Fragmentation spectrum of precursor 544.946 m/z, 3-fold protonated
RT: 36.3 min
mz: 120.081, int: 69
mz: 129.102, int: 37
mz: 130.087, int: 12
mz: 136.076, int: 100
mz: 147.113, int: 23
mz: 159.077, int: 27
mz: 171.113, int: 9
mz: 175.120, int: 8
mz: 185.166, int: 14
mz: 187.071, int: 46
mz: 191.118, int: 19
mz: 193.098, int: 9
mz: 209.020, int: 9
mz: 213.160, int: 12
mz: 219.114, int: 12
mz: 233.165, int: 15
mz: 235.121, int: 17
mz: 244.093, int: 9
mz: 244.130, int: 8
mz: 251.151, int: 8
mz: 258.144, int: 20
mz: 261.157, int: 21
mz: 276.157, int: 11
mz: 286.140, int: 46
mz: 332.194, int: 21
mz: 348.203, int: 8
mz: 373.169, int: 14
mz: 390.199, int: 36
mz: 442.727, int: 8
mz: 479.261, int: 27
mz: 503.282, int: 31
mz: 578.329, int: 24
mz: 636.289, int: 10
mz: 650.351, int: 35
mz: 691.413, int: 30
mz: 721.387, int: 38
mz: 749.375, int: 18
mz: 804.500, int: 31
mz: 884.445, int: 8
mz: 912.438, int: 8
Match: LPHLGC[Propionamide]GYAFINEK
Confidence: 70%
Neutral mass: 1631.816 Da
Annotated peaks: 136.08 [imm(Y)]; 120.08 [imm(F)]; 721.39 [y6+]; 129.10 [y1-H2O+]; 390.20 [y3+]; 650.35 [y5+]; 503.28 [y4+]; 147.11 [y1+]; 332.19 [internal AFI]; 258.14 [y2-H2O+]; 191.12 [internal AF-CO]; 749.38 [b7+]; 235.12 [internal PH]; 373.17 [y3-NH3+]; 130.09 [y1-NH3+]; 219.11 [internal AF]; 276.16 [y2+]; 636.29 [internal PHLGC[Propionamide]G]; 244.09 [internal NE]; 171.11 [internal LG]; 348.20 [b3+]; 251.15 [internal HL]; 884.45 [y7+]; 912.44 [b8+]; 442.73 [y7++]

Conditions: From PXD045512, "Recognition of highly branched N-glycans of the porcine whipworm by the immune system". The sample was prepared from Trichuris suis. Proteolytic enzyme: trypsin. Instrument: Q Exactive.